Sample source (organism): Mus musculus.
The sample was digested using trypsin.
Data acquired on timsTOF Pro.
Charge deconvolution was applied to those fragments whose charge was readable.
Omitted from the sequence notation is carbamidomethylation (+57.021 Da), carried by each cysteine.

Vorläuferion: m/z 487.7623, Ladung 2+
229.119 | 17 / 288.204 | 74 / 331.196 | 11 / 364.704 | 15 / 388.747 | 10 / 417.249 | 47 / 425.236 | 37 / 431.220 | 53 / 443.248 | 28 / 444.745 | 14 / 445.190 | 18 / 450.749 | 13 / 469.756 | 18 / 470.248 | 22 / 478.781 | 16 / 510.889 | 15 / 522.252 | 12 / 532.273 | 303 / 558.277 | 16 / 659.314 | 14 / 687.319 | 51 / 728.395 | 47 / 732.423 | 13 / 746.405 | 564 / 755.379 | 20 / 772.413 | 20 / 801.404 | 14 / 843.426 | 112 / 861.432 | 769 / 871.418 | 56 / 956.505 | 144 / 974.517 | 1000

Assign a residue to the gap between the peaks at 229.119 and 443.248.
Difference 214.129, in line with lysine (K) with hydroxyisobutyrylation (residue mass 214.132).

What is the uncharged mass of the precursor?
The neutral mass is 973.510 Da, from (m/z − 1.00728) × 2.

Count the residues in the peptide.
Residue count: 7.

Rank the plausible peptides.
1. LDK[hydroxyisobutyryl]DEIR 90%

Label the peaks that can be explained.
229.119 (b2); 288.204 (y2); 364.704 (y5-H2O++); 417.249 (y3); 425.236 (b3-H2O); 431.220 (y6++); 443.248 (b3); 532.273 (y4); 558.277 (b4); 687.319 (b5); 728.395 (y5-H2O); 746.405 (y5); 843.426 (y6-H2O); 861.432 (y6); 974.517 (precursor)

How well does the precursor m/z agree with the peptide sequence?
The computed m/z is 487.7613; the error is therefore +2.1 ppm.